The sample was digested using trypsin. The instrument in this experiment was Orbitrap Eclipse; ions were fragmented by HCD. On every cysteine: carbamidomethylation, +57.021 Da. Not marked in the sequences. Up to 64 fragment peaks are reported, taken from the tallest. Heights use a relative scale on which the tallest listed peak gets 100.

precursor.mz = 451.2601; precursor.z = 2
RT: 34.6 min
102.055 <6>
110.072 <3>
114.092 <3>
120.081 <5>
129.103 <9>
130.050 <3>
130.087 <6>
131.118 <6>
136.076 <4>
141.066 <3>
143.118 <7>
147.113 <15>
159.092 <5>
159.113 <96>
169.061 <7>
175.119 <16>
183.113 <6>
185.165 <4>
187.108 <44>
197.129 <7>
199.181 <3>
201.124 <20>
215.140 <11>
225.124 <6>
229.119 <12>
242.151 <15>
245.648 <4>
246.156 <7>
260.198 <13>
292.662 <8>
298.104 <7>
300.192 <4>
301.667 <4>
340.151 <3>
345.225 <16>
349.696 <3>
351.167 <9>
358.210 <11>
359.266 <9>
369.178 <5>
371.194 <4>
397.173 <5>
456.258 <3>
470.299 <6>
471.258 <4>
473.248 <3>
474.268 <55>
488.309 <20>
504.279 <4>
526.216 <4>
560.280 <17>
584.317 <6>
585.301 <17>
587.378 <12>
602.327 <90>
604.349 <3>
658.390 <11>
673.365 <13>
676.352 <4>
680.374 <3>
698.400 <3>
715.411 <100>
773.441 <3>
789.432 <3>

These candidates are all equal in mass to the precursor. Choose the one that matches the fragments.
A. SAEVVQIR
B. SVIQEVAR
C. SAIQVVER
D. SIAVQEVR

B; SVIQEVAR.

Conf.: 0.99
Fragment matches: 715.41 = y6; 159.11 = a2; 602.33 = y5; 474.27 = y4; 187.11 = b2; 201.12 = internal-EV-CO; 585.30 = y5-NH3; 175.12 = y1; 345.23 = y3; 242.15 = internal-IQ; 229.12 = internal-EV; 358.21 = y6 2+; 292.66 = y5-H2O 2+; 246.16 = y2; 102.06 = imm(E); 584.32 = y5-H2O; 371.19 = internal-IQE; 301.67 = y5 2+; 300.19 = b3; 456.26 = y4-H2O; 349.70 = y6-NH3 2+
Further peaks fit a co-eluting peptide: EGEVEVLK, charge 2, m/z 451.75; its peaks: 147.11 = y1; 260.20 = y2; 359.27 = y3; 488.31 = y4; 587.38 = y5; 773.44 = y7